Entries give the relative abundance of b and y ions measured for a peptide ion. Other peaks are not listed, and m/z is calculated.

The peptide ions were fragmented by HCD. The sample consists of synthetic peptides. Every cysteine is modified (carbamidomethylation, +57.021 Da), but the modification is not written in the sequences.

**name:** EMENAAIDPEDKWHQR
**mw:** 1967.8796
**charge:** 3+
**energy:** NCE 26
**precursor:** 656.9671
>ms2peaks
175.119;2 y1
261.090;10 b2
303.178;2 y2
390.133;2 b3
435.222;2 y6++
440.236;4 y3
548.270;77 y8++
575.213;5 b5
605.784;41 y9++
626.316;5 y4
662.326;56 y10++
697.844;100 y11++
733.363;46 y12++
754.411;2 y5
790.384;48 y13++
854.906;54 y14++
869.438;2 y6
920.426;2 y15++
1095.533;9 y8
1210.560;2 y9
END

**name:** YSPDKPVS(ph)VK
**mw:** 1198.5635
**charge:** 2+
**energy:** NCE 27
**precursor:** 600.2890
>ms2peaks
147.113;10 y1
246.181;7 y2
251.103;39 b2
413.180;4 y3
463.182;2 b4
475.241;100 y8++
518.757;18 y9++
591.277;21 b5
609.301;12 y5
737.396;6 y6
787.398;3 b7
949.475;34 y8
1036.507;1 y9
END

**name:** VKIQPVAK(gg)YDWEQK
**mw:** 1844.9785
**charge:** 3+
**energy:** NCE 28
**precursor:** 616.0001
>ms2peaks
147.113;19 y1
228.171;24 b2
275.171;14 y2
283.687;6 b5++
341.255;11 b3
404.214;6 y3
469.313;24 b4
489.808;8 b8++
555.764;18 y7++
566.366;6 b5
590.293;33 y4
591.283;23 y8++
665.434;11 b6
689.344;100 y10++
705.320;43 y5
736.472;12 b7
753.373;7 y11++
809.915;14 y12++
868.384;74 y6
873.962;12 y13++
978.609;5 b8
1110.521;14 y7
1181.559;30 y8
1377.680;18 y10
END

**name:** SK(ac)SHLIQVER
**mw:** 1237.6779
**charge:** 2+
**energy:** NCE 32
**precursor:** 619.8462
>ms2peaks
175.119;39 y1
258.145;36 b2
304.162;11 y2
345.177;19 b3
403.230;12 y3
447.761;40 y7++
482.236;28 b4
491.277;50 y8++
531.289;42 y4
576.330;33 y9++
595.320;32 b5
644.373;78 y5
708.404;14 b6
757.457;79 y6
836.462;5 b7
894.516;48 y7
935.531;4 b8
981.548;100 y8
END

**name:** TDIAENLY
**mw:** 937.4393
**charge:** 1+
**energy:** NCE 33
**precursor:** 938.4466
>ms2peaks
182.081;10 y1
217.082;34 b2
295.165;11 y2
330.166;100 b3
401.203;39 b4
409.208;2 y3
530.246;24 b5
644.289;20 b6
757.373;22 b7
END